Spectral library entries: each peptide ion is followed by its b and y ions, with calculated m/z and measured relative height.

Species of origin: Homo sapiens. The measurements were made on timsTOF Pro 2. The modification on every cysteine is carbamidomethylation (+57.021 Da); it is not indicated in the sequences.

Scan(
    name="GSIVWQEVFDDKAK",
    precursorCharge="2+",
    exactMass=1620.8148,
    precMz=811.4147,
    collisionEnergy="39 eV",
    mz=[258.14, 346.24, 357.21, 461.27, 543.29, 576.30, 671.35, 723.37, 800.39, 822.44, 899.46, 951.48, 1046.53, 1079.54, 1161.56, 1265.62, 1364.68],
    height=[41, 58, 36, 41, 85, 44, 100, 66, 25, 22, 29, 72, 31, 56, 11, 53, 31],
    ann=["b3", "y3", "b4", "y4", "b5", "y5", "b6", "y6", "b7", "y7", "b8", "y8", "b9", "y9", "b10", "y10", "y11"]
)

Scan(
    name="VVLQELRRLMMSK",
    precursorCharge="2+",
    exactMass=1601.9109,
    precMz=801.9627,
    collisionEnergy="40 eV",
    mz=[365.19, 440.29, 609.31, 765.41, 838.51, 921.51, 994.62],
    height=[100, 56, 93, 13, 100, 82, 54],
    ann=["y3", "b4", "y5", "y6", "b7", "y7", "b8"]
)

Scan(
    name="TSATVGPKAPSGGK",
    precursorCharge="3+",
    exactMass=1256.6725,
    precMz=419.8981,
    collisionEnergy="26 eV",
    mz=[260.12, 261.16, 348.19, 371.22, 399.73, 445.24, 449.26, 499.79, 516.28, 535.30, 556.29, 578.82, 644.37, 741.43, 742.41, 798.45, 897.52, 998.56],
    height=[41, 46, 45, 54, 47, 100, 84, 95, 63, 68, 36, 95, 23, 40, 20, 61, 36, 28],
    ann=["b3", "y3", "y4", "y8 2+", "y9 2+", "y5", "y10 2+", "y11 2+", "y6", "y12 2+", "b13 2+", "y13 2+", "y7", "y8", "b8", "y9", "y10", "y11"]
)

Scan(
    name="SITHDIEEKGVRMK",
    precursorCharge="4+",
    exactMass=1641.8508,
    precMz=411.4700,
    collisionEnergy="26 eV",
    mz=[359.72, 434.25, 439.23, 533.32, 590.34, 671.35, 718.44],
    height=[100, 63, 29, 52, 58, 62, 47],
    ann=["y6 2+", "y3", "b4", "y4", "y5", "y11 2+", "y6"]
)

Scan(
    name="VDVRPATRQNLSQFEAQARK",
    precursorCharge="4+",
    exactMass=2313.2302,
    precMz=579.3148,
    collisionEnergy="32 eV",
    mz=[351.70, 374.25, 425.23, 448.26, 489.26, 502.31, 569.31, 573.35, 625.85, 669.37, 702.39, 710.37, 733.40, 739.41, 806.93, 849.46, 871.45, 874.46, 906.97, 977.52, 1023.57, 1064.55],
    height=[26, 53, 30, 30, 25, 100, 52, 100, 3, 90, 64, 17, 84, 17, 64, 37, 38, 20, 23, 22, 5, 14],
    ann=["y6 2+", "y3", "y7 2+", "b8 2+", "y8 2+", "y4", "b10 2+", "y5", "b11 2+", "b12 2+", "y6", "y12 2+", "b13 2+", "b7", "b14 2+", "y7", "b15 2+", "y15 2+", "b16 2+", "y8", "b9", "y9"]
)

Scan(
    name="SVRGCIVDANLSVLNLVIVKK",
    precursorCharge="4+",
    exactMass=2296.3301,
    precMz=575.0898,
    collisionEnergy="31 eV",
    mz=[275.21, 280.63, 293.72, 343.21, 374.28, 400.23, 407.28, 444.22, 463.82, 487.36, 513.36, 536.76, 556.87, 560.26, 586.43, 593.31, 613.42, 670.44, 673.35, 699.51, 705.96, 763.47, 772.41, 813.00, 813.56, 887.44, 926.64, 958.48, 1025.71, 1072.52, 1112.74, 1225.82],
    height=[9, 17, 12, 8, 10, 11, 9, 17, 5, 37, 8, 17, 18, 77, 11, 10, 28, 10, 100, 9, 13, 35, 16, 20, 41, 18, 20, 4, 10, 6, 23, 5],
    ann=["y2", "b5 2+", "y5 2+", "b3", "y3", "b4", "y7 2+", "b8 2+", "y8 2+", "y4", "y9 2+", "b10 2+", "y10 2+", "b5", "y5", "b11 2+", "y11 2+", "y12 2+", "b6", "y6", "y13 2+", "y14 2+", "b7", "y15 2+", "y7", "b8", "y8", "b9", "y9", "b10", "y10", "y11"]
)

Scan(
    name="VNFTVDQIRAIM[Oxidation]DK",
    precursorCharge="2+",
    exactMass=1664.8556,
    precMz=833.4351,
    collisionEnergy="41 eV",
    mz=[262.14, 361.19, 409.18, 462.23, 561.30, 593.30, 676.33, 749.40, 804.39, 862.48, 917.47, 990.54, 1073.57, 1105.57, 1204.64, 1257.69, 1305.68, 1452.75, 1519.76],
    height=[47, 44, 100, 18, 37, 13, 61, 40, 34, 39, 39, 42, 33, 39, 44, 9, 27, 5, 23],
    ann=["y2", "b3", "y3", "b4", "b5", "y5", "b6", "y6", "b7", "y7", "b8", "y8", "b9", "y9", "y10", "b11", "y11", "y12", "b13"]
)

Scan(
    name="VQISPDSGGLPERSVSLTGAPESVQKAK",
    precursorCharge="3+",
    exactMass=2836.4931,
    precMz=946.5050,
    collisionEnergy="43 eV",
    mz=[228.13, 341.22, 428.25, 640.33, 784.38, 861.95, 886.50, 912.48, 942.51, 957.54, 976.51, 1014.56, 1115.61, 1205.63, 1249.15, 1305.69],
    height=[55, 73, 79, 72, 50, 57, 100, 87, 66, 56, 69, 31, 51, 18, 53, 80],
    ann=["b2", "b3", "b4", "b6", "b8", "b17 2+", "y8", "b18 2+", "y18 2+", "y9", "b20 2+", "y10", "y11", "y24 2+", "y25 2+", "y26 2+"]
)

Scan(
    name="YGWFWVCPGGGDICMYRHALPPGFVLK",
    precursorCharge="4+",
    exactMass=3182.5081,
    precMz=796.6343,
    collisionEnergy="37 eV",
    mz=[221.09, 379.23, 407.17, 435.78, 554.24, 617.87, 660.41, 740.32, 757.46, 764.93, 839.39, 844.94, 870.54, 901.48, 987.51, 999.42, 1016.02, 1044.53, 1093.06, 1157.49, 1173.07, 1222.61, 1382.56],
    height=[16, 47, 51, 39, 38, 46, 7, 25, 51, 37, 31, 25, 16, 25, 40, 10, 22, 20, 100, 42, 34, 35, 16],
    ann=["b2", "y7 2+", "b3", "y8 2+", "b4", "y11 2+", "y6", "b5", "y7", "y13 2+", "b6", "y14 2+", "y8", "y15 2+", "y17 2+", "b7", "y18 2+", "y19 2+", "y20 2+", "b19 2+", "y21 2+", "y22 2+", "b12"]
)

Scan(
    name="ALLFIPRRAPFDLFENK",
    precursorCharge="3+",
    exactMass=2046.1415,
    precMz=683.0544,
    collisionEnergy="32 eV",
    mz=[261.16, 383.19, 445.28, 519.83, 641.89, 650.35, 699.41, 745.40, 755.95, 765.38, 801.94, 829.48, 875.48, 894.00, 932.02, 951.03, 1009.50],
    height=[36, 32, 26, 35, 12, 34, 39, 41, 41, 26, 52, 43, 28, 100, 49, 64, 29],
    ann=["y2", "y6 2+", "b4", "b9 2+", "b11 2+", "y5", "b12 2+", "y12 2+", "b13 2+", "y6", "y13 2+", "b14 2+", "y14 2+", "b15 2+", "y15 2+", "b16 2+", "y8"]
)

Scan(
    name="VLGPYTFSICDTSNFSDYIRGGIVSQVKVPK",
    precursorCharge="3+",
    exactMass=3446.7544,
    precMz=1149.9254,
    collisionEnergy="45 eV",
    mz=[530.30, 631.34, 690.94, 778.41, 865.45, 873.50, 1004.05, 1047.57, 1138.56, 1235.62, 1292.17, 1335.68, 1409.22, 1541.27, 1618.31],
    height=[69, 100, 66, 66, 11, 84, 80, 55, 20, 97, 57, 92, 49, 40, 56],
    ann=["b5", "b6", "y13 2+", "b7", "b8", "y16 2+", "y18 2+", "y19 2+", "b10", "y22 2+", "y23 2+", "y24 2+", "y25 2+", "y27 2+", "y29 2+"]
)

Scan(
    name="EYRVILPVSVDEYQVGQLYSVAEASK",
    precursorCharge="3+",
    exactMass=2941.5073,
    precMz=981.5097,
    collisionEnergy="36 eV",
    mz=[434.22, 505.26, 548.28, 548.29, 626.33, 661.37, 690.36, 691.36, 771.89, 774.45, 846.44, 854.43, 871.50, 895.97, 924.48, 967.51, 970.57, 1045.05, 1095.57, 1141.58, 1152.59, 1251.66, 1319.67, 1355.19, 1400.74],
    height=[56, 47, 92, 59, 48, 53, 36, 49, 51, 67, 85, 38, 30, 75, 51, 34, 48, 57, 29, 28, 100, 14, 73, 32, 30],
    ann=["y4", "y5", "b4", "y10 2+", "y12 2+", "b5", "y13 2+", "y7", "y14 2+", "b6", "b14 2+", "y8", "b7", "b15 2+", "b16 2+", "y9", "b8", "b18 2+", "y10", "y21 2+", "y11", "y12", "b23 2+", "b24 2+", "b12"]
)